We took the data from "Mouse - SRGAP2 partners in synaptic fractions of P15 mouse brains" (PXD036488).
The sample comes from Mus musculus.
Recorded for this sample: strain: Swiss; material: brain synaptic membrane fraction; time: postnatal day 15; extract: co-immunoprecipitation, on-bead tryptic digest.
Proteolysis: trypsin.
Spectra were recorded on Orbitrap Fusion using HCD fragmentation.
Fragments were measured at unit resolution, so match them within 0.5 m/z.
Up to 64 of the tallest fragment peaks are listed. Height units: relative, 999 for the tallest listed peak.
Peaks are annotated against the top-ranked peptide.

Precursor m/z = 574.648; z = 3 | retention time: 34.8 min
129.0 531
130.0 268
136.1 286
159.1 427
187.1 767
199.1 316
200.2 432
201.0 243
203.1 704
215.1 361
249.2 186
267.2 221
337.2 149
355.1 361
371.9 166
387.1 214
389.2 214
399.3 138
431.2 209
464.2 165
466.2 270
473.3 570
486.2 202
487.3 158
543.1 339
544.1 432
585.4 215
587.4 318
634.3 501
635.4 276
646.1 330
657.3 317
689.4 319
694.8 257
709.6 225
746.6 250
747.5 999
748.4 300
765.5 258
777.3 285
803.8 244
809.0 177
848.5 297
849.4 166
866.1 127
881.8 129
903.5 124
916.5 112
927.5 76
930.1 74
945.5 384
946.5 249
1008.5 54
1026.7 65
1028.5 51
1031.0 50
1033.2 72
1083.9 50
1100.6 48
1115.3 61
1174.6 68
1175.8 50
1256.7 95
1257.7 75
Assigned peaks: 747.5 -> y_6; 473.3 -> y_8++; 129.0 -> y_1-H2O; 634.3 -> y_5; 200.2 -> b_2; 945.5 -> y_8; 748.4 -> y_6 13C; 848.5 -> y_7; 777.3 -> b_7; 635.4 -> y_5 13C; 466.2 -> b_4; 946.5 -> y_8 13C; 389.2 -> b_7++; 849.4 -> y_7 13C; 337.2 -> b_3; 1256.7 -> y_11; 927.5 -> y_8-H2O; 1257.7 -> y_11 13C
Best match: AQHEPTLPTLSFRPK
Confidence in the match: 0.99
Elemental formula: C78H124N22O22; Monoisotopic mass: 1720.9261 Da; Matched intensity: 37%; Backbone bonds with an ion: 7 of 14; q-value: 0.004; Species: Mus musculus; Neutral mass: 1720.922 Da